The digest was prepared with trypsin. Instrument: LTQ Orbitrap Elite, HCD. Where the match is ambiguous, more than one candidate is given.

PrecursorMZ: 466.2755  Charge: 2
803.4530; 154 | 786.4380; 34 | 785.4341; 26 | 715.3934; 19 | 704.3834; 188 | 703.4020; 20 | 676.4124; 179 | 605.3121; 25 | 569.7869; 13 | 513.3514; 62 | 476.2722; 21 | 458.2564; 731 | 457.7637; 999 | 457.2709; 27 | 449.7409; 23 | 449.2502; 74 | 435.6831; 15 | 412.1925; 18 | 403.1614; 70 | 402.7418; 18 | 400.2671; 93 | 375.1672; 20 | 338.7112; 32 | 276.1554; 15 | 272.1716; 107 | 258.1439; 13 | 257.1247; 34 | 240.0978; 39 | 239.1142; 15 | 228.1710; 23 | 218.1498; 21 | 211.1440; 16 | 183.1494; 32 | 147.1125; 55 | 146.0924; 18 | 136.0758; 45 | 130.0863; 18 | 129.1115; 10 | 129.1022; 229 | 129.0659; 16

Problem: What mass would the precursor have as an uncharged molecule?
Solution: The m/z less the proton mass (1.00728), all multiplied by 2, is 930.536 Da.

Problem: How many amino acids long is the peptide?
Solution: Number of residues: 8.

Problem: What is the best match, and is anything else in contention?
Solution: KVVQ(+0.98)SLEK - confident

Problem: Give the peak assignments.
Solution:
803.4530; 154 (y7) | 786.4380; 34 (?) | 785.4341; 26 (b7) | 715.3934; 19 (?) | 704.3834; 188 (y6) | 703.4020; 20 (?) | 676.4124; 179 (?) | 605.3121; 25 (y5) | 569.7869; 13 (?) | 513.3514; 62 (?) | 476.2722; 21 (y4) | 458.2564; 731 (y4-H2O) | 457.7637; 999 (prec-NH3++) | 457.2709; 27 (prec-H2O++) | 449.7409; 23 (?) | 449.2502; 74 (?) | 435.6831; 15 (?) | 412.1925; 18 (?) | 403.1614; 70 (?) | 402.7418; 18 (?) | 400.2671; 93 (?) | 375.1672; 20 (?) | 338.7112; 32 (?) | 276.1554; 15 (y2) | 272.1716; 107 (?) | 258.1439; 13 (y2-H2O) | 257.1247; 34 (?) | 240.0978; 39 (?) | 239.1142; 15 (?) | 228.1710; 23 (b2) | 218.1498; 21 (?) | 211.1440; 16 (b2-NH3) | 183.1494; 32 (?) | 147.1125; 55 (y1) | 146.0924; 18 (?) | 136.0758; 45 (?) | 130.0863; 18 (y1-NH3) | 129.1115; 10 (?) | 129.1022; 229 (y1-H2O) | 129.0659; 16 (?)

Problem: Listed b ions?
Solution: b2 and b7.

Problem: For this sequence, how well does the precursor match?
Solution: -2.3 ppm, based on a calculated m/z of 466.2766.

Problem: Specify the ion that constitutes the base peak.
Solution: That's prec-NH3++ at m/z 457.7637, in other words the whole peptide after loss of ammonia.